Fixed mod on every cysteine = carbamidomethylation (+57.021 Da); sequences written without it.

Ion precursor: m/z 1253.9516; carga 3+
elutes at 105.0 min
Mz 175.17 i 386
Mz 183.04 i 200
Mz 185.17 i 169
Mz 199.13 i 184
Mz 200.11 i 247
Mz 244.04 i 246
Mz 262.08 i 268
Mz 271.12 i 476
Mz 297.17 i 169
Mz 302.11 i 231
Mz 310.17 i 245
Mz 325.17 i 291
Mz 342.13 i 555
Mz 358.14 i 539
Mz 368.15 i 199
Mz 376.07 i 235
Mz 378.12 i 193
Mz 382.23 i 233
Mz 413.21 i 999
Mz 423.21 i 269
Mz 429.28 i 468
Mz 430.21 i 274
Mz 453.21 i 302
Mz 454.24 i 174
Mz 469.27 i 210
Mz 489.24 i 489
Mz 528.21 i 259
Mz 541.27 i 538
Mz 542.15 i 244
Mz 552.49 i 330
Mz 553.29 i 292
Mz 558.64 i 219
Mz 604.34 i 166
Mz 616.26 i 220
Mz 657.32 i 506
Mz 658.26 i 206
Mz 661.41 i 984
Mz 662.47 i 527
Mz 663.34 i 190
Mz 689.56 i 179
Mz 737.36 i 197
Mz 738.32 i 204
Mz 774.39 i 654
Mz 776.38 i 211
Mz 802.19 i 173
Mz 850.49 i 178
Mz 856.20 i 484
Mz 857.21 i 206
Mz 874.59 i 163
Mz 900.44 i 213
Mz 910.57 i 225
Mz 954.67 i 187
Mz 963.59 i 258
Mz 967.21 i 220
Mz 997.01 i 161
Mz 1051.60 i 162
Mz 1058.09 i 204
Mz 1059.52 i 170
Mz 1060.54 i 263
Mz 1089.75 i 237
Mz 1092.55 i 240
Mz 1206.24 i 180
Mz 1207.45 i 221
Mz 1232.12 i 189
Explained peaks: {"175.17": "y1 +R", "262.08": "y2 +S", "376.07": "y3 +N", "489.24": "y4 +L", "604.34": "y5 +D", "661.41": "y6 +G", "774.39": "y7 +I", "1059.52": "y10 +GEV", "271.12": "b3 +AAQ", "342.13": "b4 +A", "413.21": "b5 +A", "541.27": "b6 +Q", "737.36": "b8 +PV", "850.49": "b9 +I", "963.59": "b10 +L", "1092.55": "b11 +E", "358.14": "y3-H2O", "325.17": "b4-NH3", "542.15": "b6 isotope", "662.47": "y6 isotope"}
Plausible peptides:
#1 AAQAAQPVILEPIM[Oxidation]AVEVTTPEDYM[Oxidation]GEVIGDLNSR (99%)
Modifications: oxidation on M14 and oxidation on M25 | Elemental formula: C162H263N41O57S2 | Error: -1.4 ppm | Backbone bonds with an ion: 16 of 34 | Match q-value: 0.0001 | Protein: Elongation factor G (fusA, A4ZHU4) | Location: 600-634 | Protein's organism: Mycolicibacterium smegmatis | Neutral mass: 3758.833 Da

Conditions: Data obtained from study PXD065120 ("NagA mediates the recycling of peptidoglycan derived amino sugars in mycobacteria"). Source organism: Mycolicibacterium smegmatis. Sample conditions: material: whole cells; medium: Middlebrook 7H9; time: mid-exponential phase (OD600 0.8); genotype: nagA deletion mutant. Proteolytic enzyme: trypsin. For these measurements the instrument was Orbitrap Fusion. Expect fragment mass errors of up to 0.5 m/z.